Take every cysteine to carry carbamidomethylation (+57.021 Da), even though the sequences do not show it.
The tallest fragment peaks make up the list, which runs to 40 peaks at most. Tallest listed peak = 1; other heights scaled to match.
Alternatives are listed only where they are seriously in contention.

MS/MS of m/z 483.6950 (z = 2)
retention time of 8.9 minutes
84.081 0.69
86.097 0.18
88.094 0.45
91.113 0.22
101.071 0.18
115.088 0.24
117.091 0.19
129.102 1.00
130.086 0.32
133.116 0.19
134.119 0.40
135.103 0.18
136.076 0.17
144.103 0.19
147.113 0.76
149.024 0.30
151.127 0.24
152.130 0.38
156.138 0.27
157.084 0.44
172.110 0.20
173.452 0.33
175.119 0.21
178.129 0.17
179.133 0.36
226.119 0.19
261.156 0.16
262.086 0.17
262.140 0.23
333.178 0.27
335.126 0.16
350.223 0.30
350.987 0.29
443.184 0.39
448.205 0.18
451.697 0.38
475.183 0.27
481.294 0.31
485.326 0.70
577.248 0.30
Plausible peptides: {"M(ox)NQEDADK": "99%"}
Mods: oxidation on M1
Calculated mass: 965.3760 Da
Explained intensity: 38%
Bond coverage: 6 of 7
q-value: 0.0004
Explained peaks: y1 +K 147.113 | y2 +D 262.140 | y3 +A 333.178 | y4 +D 448.205 | y5 +E 577.248 | b2 +M(ox)N 262.086 | y1-H2O 129.102 | y1-NH3 130.086 | prec-CH4SO(2+) 451.697 | prec-NH3(2+) 475.183 | imm(K-NH3) 84.081 | imm(Q) 101.071

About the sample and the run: The sample: organism: mouse cecal microbiota; treatment: 100% U-13C glucose labelling; medium: deoxygenated M9 medium with 0.3 g/L sodium thioglycolate; setting: anaerobic incubation. Enzyme: trypsin. Fragmentation was carried out by HCD, with Orbitrap Fusion Lumos as the instrument.